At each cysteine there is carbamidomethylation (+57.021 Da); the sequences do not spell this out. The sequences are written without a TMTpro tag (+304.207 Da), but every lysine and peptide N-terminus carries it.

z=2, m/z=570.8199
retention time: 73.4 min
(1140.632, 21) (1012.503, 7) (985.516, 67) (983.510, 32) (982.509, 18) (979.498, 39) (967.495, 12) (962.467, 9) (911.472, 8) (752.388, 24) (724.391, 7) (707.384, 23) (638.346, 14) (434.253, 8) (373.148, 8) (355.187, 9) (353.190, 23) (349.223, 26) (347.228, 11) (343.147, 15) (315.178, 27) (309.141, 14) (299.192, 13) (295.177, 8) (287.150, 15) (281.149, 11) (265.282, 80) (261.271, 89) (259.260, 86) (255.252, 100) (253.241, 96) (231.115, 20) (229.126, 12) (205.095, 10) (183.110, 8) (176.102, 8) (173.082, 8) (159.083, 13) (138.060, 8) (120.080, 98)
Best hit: EFGNLTR (90%)
PTMs: only the fixed ones | Precursor error: -0.6 ppm | Explained intensity: 18% | Bonds covered: 3 of 6 | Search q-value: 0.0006
Fragment ions:
(1140.632, 21)(p) (1012.503, 7)(unassigned) (985.516, 67)(unassigned) (983.510, 32)(unassigned) (982.509, 18)(unassigned) (979.498, 39)(unassigned) (967.495, 12)(unassigned) (962.467, 9)(unassigned) (911.472, 8)(unassigned) (752.388, 24)(b_4) (724.391, 7)(a_4) (707.384, 23)(y_6) (638.346, 14)(b_3) (434.253, 8)(b_1) (373.148, 8)(unassigned) (355.187, 9)(unassigned) (353.190, 23)(unassigned) (349.223, 26)(unassigned) (347.228, 11)(unassigned) (343.147, 15)(unassigned) (315.178, 27)(unassigned) (309.141, 14)(unassigned) (299.192, 13)(unassigned) (295.177, 8)(unassigned) (287.150, 15)(unassigned) (281.149, 11)(unassigned) (265.282, 80)(unassigned) (261.271, 89)(unassigned) (259.260, 86)(unassigned) (255.252, 100)(unassigned) (253.241, 96)(unassigned) (231.115, 20)(unassigned) (229.126, 12)(unassigned) (205.095, 10)(unassigned) (183.110, 8)(unassigned) (176.102, 8)(unassigned) (173.082, 8)(unassigned) (159.083, 13)(unassigned) (138.060, 8)(unassigned) (120.080, 98)(immonium F)

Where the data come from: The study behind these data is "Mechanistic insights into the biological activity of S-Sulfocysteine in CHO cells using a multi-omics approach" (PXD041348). The sample was obtained from Cricetulus griseus. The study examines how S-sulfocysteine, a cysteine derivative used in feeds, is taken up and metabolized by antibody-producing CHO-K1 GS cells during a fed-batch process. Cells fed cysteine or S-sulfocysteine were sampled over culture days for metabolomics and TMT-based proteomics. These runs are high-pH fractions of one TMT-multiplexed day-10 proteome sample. Sample details: run type: fraction series; strain: CHO-K1 GS; material: cells; extract: tryptic peptides, high pH reversed-phase fraction; fraction: fraction 2. The digest was prepared with trypsin. Acquisition was done on timsTOF Pro.